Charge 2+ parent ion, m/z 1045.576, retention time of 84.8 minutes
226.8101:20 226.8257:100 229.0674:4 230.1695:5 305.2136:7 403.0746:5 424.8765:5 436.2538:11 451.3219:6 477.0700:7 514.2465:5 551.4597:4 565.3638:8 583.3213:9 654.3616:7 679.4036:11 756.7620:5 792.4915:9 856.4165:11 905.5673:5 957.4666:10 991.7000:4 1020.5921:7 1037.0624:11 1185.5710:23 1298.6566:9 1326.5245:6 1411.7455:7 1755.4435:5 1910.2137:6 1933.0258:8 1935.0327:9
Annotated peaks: 451.3219 y1; 565.3638 y2; 679.4036 y3; 792.4915 y4; 905.5673 y5; 1020.5921 y6; 436.2538 b1; 583.3213 b2; 654.3616 b3; 856.4165 b5; 957.4666 b6; 1185.5710 b8; 1298.6566 b9; 1411.7455 b10; 1037.0624 precursor-NH3++; 305.2136 cleaved tag
Assignment: [+304.2071]-MFASDTIDILNNK[+304.2071] 99%
Monoisotopic mass: 2089.1375 Da
Intensity explained: 44%
Bond coverage: 11 of 12
From protein: PotD protein (potD, Q6MN45)
Organism: Bdellovibrio bacteriovorus
Neutral mass: 2089.137 Da

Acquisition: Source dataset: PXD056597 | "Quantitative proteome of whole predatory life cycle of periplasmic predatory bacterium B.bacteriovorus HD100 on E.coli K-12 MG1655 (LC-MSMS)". Sample source (organism): Bdellovibrio bacteriovorus HD100. Sample details: strain: HD100 and K-12 MG1655; material: cell pellet; genotype: wild type; medium: Ca/HEPES buffer. The proteins underwent trypsin digestion. MS instrument: Orbitrap Fusion Lumos.